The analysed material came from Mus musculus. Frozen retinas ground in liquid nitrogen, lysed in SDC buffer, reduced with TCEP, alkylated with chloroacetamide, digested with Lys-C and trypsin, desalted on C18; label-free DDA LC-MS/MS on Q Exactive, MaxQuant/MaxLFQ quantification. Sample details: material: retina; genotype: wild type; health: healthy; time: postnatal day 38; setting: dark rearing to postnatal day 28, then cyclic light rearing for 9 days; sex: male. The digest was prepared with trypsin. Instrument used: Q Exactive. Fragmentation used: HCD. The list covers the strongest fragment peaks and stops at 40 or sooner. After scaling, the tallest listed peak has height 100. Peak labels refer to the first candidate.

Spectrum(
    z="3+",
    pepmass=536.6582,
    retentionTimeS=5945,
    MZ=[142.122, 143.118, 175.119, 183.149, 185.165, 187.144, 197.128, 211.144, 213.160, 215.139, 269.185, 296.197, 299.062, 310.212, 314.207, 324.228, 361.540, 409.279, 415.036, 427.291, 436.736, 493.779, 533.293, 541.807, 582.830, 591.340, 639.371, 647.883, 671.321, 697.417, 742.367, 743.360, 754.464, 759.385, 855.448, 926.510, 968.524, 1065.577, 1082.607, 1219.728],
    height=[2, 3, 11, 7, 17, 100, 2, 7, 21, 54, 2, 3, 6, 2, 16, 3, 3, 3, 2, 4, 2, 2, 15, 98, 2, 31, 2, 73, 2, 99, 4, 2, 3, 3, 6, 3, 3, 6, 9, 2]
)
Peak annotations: y1 = 175.119, y6 = 759.385, y7++ = 436.736, y9 = 1082.607, y9++ = 541.807, y10++ = 591.340, y11++ = 647.883, y12++ = 697.417, b2 = 215.139, b3 = 314.207, b4 = 427.291, y5-NH3 = 671.321, y7-NH3 = 855.448, y8-NH3 = 968.524, y9-NH3 = 1065.577, y9-NH3++ = 533.293, y10-NH3++ = 582.830, y11-NH3++ = 639.371, b2-H2O = 197.128, b3-H2O = 296.197, b4-H2O = 409.279, a2 = 187.144, PL-CO internal = 183.149, LV-CO internal = 185.165, PL internal = 211.144, LV internal = 213.160, LVP internal = 310.212, PLL internal = 324.228
What it could be:
1. TLVLVPLLANNRER | high, 99%
Modified residues: none
Molecular formula: C71H126N22O20
Precursor mass error: +0.6 ppm
Intensity explained: 95%
Bond coverage: 7 of 13
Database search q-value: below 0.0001
Protein: S-arrestin (Sag, P20443)
Protein positions: 278-291
Taxon: Mus musculus
Residues the ladder does not order: T1-L2, P6-L7, A9-E13